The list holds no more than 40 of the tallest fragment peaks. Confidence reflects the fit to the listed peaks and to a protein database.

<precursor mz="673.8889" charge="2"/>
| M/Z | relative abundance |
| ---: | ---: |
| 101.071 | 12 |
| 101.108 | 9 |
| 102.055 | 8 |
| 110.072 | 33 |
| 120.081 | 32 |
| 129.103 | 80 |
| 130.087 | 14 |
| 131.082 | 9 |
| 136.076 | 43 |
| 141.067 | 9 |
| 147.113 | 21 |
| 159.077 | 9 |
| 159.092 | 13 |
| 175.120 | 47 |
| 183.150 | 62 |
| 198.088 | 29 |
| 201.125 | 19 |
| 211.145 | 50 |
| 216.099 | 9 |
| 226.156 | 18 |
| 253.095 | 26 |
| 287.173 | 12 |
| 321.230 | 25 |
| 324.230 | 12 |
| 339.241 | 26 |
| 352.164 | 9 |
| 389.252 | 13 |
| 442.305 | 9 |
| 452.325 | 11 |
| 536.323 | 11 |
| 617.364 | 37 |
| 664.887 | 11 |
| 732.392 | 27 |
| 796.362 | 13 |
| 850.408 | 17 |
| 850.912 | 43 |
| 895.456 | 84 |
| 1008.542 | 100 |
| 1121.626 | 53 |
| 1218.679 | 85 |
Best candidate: KPIIYDVETLR - firm, 99%
Modified residues: none; Molecular formula: C62H103N15O18; Monoisotopic mass: 1345.7606 Da; Intensity explained: 63%; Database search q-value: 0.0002; Neutral mass: 1345.763 Da; Order not shown by the fragments: V7-E8, T9-L10
Peak identities: a1 at 101.108, immonium E at 102.055, immonium Y at 136.076, y1 at 175.120, int PI-CO at 183.150, int PI at 211.145, b2 at 226.156, b3-H2O at 321.230, int PII at 324.230, b3 at 339.241, y3 at 389.252, b4 at 452.325, y5 at 617.364, p-H2O++ at 664.887, y6 at 732.392, y7 at 895.456, y8 at 1008.542, y9 at 1121.626, y10 at 1218.679

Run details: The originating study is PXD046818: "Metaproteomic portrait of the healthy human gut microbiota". Sample conditions: organism: human gut metagenome; material: feces; clinical group: healthy. Enzyme: trypsin. Note that the data were acquired on orbitrap with HCD fragmentation.